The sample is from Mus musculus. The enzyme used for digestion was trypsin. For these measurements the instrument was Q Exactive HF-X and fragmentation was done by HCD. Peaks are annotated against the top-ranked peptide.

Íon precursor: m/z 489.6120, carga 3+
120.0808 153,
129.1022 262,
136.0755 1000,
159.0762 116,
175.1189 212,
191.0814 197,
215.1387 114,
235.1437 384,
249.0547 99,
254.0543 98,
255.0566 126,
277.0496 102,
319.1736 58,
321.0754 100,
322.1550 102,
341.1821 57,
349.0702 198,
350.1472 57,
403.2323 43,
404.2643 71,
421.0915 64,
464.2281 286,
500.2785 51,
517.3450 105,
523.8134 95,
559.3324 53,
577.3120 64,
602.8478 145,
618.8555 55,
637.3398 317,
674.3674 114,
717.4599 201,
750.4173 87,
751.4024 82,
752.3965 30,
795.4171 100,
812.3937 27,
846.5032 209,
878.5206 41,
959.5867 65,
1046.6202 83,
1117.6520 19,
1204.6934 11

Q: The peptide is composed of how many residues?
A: 13 residues long.

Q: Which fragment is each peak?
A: {"175.1189": "y1 +R", "404.2643": "y3 +TK", "517.3450": "y4 +L", "717.4599": "y6 +SL", "846.5032": "y7 +E", "959.5867": "y8 +L", "1046.6202": "y9 +S", "523.8134": "y9 2+", "1117.6520": "y10 +A", "559.3324": "y10 2+", "1204.6934": "y11 +S", "602.8478": "y11 2+", "235.1437": "a2", "159.0762": "int SA", "215.1387": "int LT", "136.0755": "imm Y"}

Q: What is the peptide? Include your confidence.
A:
#1 VYSASLESLLTKR: high

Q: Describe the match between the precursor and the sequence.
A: The calculated m/z is 489.6120, so the error is +0.1 ppm.

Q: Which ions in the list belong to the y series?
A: y1, y3, y4, y6, y7, y8, y9, y10 and y11.

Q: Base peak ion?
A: The peak at m/z 136.0755 is the ion imm Y, which here means the immonium ion of tyrosine.

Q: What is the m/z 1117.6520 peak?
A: That's y10 at m/z 1117.6520, in other words the last 10 residues (ASLESLLTKR), charge 1+.